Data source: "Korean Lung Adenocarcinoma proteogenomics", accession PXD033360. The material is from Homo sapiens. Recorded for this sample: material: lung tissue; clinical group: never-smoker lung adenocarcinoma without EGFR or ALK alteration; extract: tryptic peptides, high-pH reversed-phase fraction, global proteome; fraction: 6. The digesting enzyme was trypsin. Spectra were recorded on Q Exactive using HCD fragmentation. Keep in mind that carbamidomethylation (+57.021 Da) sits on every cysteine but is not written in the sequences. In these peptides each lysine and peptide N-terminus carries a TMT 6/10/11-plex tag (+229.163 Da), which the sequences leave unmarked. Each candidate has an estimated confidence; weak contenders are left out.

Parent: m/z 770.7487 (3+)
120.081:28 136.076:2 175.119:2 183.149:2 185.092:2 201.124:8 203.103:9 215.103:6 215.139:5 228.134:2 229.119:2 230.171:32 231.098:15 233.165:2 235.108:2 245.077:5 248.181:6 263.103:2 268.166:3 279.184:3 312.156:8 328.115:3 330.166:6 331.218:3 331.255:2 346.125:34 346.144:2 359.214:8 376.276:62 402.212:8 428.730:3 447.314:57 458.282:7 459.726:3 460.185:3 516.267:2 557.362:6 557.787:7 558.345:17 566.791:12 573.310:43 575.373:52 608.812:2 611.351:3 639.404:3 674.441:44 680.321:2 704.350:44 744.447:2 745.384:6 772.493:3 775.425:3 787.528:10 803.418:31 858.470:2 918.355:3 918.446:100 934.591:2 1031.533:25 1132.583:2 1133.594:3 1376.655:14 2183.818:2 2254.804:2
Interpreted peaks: 376.276 (y(1) +K); 447.314 (y(2) +A); 575.373 (y(3) +Q); 674.441 (y(4) +V); 787.528 (y(5) +L); 934.591 (y(6) +F); 359.214 (b(1) +E); 458.282 (b(2) +V); 573.310 (b(3) +D); 704.350 (b(4) +M); 803.418 (b(5) +V); 918.446 (b(6) +D); 1031.533 (b(7) +I); 1132.583 (b(8) +T); 1376.655 (b(10) +ED); 557.362 (y(3)-H2O); 558.345 (y(3)-NH3); 331.218 (a(1)); 775.425 (a(5)); 201.124 (int DI-CO); 203.103 (int TE-CO); 215.103 (int VD); 215.139 (int IT); 228.134 (int VQ); 229.119 (int DI); 231.098 (int TE); 235.108 (int DF-CO); 245.077 (int ED); 263.103 (int DF); 312.156 (int DIT-H2O); 328.115 (int TED-H2O); 330.166 (int DIT); 346.125 (int TED); 346.144 (int VDM); 120.081 (imm F); 230.171 (tag ion)
Peptide candidates:
1) EVDMVDITEDFLVQAK (confidence 99%)
Formula: C97[13C]8H170N20[15N]2O33S; Calculated mass: 2309.2230 Da; Explained intensity: 88%; Bonds covered: 14 of 15; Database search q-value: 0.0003; Protein: N-terminal Xaa-Pro-Lys N-methyltransferase 1 (NTMT1, Q9BV86); Location: 86-101; Organism: Homo sapiens; Order not shown by the fragments: E9-D10